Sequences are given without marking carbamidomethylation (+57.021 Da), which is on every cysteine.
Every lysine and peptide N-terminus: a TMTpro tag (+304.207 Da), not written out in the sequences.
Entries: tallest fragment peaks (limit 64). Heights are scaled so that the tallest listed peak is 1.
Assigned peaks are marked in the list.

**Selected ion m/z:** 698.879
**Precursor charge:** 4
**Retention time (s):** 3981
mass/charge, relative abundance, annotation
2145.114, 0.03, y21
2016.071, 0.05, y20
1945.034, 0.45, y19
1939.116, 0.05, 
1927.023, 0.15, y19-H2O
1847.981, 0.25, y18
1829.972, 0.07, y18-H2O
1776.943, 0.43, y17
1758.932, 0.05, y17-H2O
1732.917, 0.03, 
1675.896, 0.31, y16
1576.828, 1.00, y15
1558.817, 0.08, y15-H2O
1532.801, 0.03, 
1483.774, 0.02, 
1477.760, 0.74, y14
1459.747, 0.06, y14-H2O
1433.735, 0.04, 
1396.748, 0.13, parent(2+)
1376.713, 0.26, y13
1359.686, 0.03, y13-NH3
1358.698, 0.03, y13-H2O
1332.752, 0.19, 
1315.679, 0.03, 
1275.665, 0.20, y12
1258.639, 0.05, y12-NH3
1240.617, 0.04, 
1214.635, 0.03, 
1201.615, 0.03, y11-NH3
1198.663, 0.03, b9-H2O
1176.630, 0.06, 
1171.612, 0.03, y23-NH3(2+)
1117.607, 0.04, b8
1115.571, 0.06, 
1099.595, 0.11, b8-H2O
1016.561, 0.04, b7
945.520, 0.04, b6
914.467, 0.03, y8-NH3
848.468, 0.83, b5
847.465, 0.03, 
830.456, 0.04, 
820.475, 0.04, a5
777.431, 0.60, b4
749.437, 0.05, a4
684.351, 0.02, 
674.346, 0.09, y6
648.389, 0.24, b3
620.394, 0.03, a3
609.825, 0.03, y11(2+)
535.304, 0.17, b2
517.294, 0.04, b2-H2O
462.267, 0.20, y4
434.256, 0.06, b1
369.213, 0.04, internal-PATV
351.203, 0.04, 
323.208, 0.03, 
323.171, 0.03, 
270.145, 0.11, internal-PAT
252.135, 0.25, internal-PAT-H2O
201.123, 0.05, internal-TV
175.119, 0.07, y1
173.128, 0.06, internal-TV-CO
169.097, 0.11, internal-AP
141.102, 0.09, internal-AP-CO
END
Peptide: ETLEAPATVVTTGSSLTRPDISSR
ID confidence: confident
Mods: only the fixed ones
Elemental formula: C112[13C]7H203N31[15N]2O43
Theoretical neutral mass: 2791.4888 Da
Cleavages seen: 16 of 23
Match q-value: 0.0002
From protein: Mitochondrial antiviral-signaling protein (Mavs, Q66HG9)
Neutral mass: 2791.487 Da
Stretches of unproven order: S14-R18, P19-D20, I21-S23

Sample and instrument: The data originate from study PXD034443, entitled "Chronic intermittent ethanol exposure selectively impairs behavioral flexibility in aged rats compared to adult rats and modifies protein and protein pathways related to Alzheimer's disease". Source species: Rattus norvegicus. Sample details: material: hippocampus; time: young adult (8 weeks old at start); tmt mix: ethanol gavage and water gavage rats; fraction: 21. Digestion of the proteins employed trypsin. Spectrometer: Q Exactive HF.